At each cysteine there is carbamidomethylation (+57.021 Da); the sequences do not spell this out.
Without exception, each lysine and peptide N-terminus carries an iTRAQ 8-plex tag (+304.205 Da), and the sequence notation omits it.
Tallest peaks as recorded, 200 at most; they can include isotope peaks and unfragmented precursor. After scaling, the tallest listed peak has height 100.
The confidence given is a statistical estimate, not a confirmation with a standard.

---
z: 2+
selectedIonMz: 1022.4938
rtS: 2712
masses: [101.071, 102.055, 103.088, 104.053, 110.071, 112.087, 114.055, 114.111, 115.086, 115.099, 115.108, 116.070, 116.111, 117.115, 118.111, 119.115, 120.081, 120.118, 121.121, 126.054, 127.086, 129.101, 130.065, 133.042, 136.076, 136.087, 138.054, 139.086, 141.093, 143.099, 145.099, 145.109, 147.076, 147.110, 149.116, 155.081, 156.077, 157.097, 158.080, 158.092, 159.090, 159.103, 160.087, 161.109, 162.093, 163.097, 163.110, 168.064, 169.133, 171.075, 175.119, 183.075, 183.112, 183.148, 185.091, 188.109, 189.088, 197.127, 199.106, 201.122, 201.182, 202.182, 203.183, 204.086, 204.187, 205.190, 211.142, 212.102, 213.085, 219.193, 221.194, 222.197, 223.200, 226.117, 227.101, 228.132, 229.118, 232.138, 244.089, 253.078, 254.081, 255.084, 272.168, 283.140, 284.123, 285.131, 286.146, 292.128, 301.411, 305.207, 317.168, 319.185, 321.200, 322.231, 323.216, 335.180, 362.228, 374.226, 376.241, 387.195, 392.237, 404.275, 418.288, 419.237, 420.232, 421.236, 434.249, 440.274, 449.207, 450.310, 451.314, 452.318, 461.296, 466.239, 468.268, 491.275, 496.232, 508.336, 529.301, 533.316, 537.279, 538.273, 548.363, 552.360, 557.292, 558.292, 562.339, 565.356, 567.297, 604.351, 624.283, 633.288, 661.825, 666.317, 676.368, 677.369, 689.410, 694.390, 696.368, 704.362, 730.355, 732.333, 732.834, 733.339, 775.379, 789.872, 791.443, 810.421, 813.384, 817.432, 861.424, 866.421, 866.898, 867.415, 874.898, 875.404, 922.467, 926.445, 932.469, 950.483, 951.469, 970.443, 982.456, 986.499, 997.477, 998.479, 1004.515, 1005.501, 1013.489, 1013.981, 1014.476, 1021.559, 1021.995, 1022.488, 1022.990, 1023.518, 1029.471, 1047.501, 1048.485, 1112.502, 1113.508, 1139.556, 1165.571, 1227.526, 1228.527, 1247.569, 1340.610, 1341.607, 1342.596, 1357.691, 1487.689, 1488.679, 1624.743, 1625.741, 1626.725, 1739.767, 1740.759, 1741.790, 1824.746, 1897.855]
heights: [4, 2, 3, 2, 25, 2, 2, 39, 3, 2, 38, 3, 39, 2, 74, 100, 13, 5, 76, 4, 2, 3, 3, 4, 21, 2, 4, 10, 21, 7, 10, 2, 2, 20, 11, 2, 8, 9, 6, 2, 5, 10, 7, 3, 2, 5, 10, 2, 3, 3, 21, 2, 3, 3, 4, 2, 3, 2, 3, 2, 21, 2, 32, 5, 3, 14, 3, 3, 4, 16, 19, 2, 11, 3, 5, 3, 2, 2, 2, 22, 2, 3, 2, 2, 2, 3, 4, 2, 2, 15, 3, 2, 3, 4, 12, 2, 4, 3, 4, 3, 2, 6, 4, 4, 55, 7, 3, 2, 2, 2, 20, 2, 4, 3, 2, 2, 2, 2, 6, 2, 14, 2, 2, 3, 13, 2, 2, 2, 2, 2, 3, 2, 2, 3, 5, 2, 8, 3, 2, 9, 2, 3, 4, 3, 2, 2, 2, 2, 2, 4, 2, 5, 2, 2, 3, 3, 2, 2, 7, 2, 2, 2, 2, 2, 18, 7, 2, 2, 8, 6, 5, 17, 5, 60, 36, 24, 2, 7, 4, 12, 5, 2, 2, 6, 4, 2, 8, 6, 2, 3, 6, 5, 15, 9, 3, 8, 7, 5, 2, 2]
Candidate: DHFLDDMSLEAYQR
Confidence: 99%
Runners-up: nothing close
Modifications: only the fixed ones
Formula: C82[13C]7H134N23[15N]O29S
Mass error: +2.7 ppm
Protein: DUF885 domain-containing protein (C7M84_006195, A0A423TFI1)
Protein's organism: Penaeus vannamei
Observed mass: 2042.973 Da
Peptide ends: one end was not made by the enzyme
Order not fixed by the main ion series: none
Peaks accounted for:
m/z 101.071: Imm-Q
m/z 102.055: Imm-E
m/z 104.053: Imm-M
m/z 110.071: Imm-H
m/z 112.087: Imm-R-NH3
m/z 114.111: reporter ion
m/z 115.108: reporter ion
m/z 116.111: reporter ion
m/z 117.115: reporter ion
m/z 118.111: reporter ion
m/z 119.115: reporter ion
m/z 120.118: reporter ion
m/z 121.121: reporter ion
m/z 136.076: Imm-Y
m/z 158.092: y1-NH3+
m/z 175.119: y1+
m/z 286.146: y2-NH3+
m/z 392.237: a1+
m/z 420.232: b1+
m/z 421.236: b1+ isotope
m/z 449.207: y3-NH3+
m/z 466.239: y3+
m/z 529.301: a2+
m/z 537.279: y4+
m/z 557.292: b2+
m/z 558.292: b2+ isotope
m/z 624.283: b8-H2O++
m/z 633.288: b8++
m/z 666.317: y5+
m/z 676.368: a3+
m/z 677.369: a3+ isotope
m/z 704.362: b3+
m/z 789.872: b11++
m/z 866.421: y7+
m/z 926.445: b13-H2O++
m/z 932.469: b5+
m/z 997.477: y8+
m/z 998.479: y8+ isotope
m/z 1013.489: prec-H2O++
m/z 1022.488: prec++
m/z 1022.990: prec++ isotope
m/z 1029.471: b6-H2O+
m/z 1047.501: b6+
m/z 1112.502: y9+
m/z 1113.508: y9+ isotope
m/z 1227.526: y10+
m/z 1228.527: y10+ isotope
m/z 1247.569: b8-H2O+
m/z 1340.610: y11+
m/z 1341.607: y11+ isotope
m/z 1487.689: y12+
m/z 1624.743: y13+
m/z 1625.741: y13+ isotope
m/z 1741.790: b12+

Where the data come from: Sample from Penaeus vannamei. Shrimp (Penaeus vannamei) were injected with dsRNA against interferon regulatory factor (PvIRF) or control EGFP dsRNA, then infected with white spot syndrome virus 12 h later. Hepatopancreas was collected 12 h after infection, pooled into three subgroups per group, and profiled by iTRAQ quantitative proteomics. Recorded for this sample: material: hepatopancreas; treatment: white spot syndrome virus infection; time: 12 h post infection. The digesting enzyme was trypsin. Which instrument? Q Exactive HF.